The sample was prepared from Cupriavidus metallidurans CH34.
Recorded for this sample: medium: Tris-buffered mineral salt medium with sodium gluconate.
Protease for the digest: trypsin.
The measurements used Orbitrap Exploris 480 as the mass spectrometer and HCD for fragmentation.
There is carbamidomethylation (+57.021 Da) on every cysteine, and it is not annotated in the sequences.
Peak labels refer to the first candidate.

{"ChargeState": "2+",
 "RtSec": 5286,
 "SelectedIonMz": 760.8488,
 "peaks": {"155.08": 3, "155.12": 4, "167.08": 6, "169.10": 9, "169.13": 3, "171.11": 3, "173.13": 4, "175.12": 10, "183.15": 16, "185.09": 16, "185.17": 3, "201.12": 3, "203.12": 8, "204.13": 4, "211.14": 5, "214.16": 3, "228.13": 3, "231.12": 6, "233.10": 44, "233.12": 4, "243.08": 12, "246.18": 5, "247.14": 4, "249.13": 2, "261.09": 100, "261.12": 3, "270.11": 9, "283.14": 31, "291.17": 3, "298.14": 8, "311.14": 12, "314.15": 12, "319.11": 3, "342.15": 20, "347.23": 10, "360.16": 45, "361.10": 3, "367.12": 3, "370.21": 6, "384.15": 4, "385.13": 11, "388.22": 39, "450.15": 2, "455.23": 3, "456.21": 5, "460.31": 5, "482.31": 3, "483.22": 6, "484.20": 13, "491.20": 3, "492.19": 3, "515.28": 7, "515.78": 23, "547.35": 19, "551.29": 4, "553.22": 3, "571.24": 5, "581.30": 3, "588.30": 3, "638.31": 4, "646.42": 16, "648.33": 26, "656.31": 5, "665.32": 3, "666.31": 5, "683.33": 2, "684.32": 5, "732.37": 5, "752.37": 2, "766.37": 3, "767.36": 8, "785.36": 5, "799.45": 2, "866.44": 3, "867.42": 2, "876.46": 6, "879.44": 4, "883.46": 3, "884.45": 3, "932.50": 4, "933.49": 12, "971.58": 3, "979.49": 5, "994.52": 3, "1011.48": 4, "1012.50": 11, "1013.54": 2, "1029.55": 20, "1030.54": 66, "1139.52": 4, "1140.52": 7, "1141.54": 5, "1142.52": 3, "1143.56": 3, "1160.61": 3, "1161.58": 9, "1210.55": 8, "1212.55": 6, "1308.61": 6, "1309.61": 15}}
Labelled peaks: 204.13 [y2+ +GK] | 291.17 [y3+ +S] | 388.22 [y4+ +P] | 551.29 [y5+ +Y] | 648.33 [y6+ +P] | 979.49 [y9+ +SML] | 1139.52 [y10+ +C] | 1210.55 [y11+ +A] | 311.14 [b2+ +FY] | 370.21 [y4-H2O+] | 283.14 [a2+]
Proposed sequence: FYACSMLPYPSGK (99%)
Mods: only the fixed ones | Chemical formula: C70H101N15O19S2 | Mass error: -0.6 ppm | Bonds covered: 8 of 12 | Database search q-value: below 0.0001 | From protein: Leucine--tRNA ligase (leuS, Q1LJ30) | Precursor neutral mass: 1519.683 Da | Order taken from the database: F1-Y2, S5-L7, G12-K13
Further peaks fit a co-eluting peptide: TTDVTGSIELPQDKEM[+15.9949]VM[+15.9949]PGDNVSITVK/4 at m/z 759.87, with 246.18 [y2+] | 347.23 [y3+] | 460.31 [y4+] | 547.35 [y5+] | 646.42 [y6+] | 932.50 [y9+] | 1029.55 [y10+]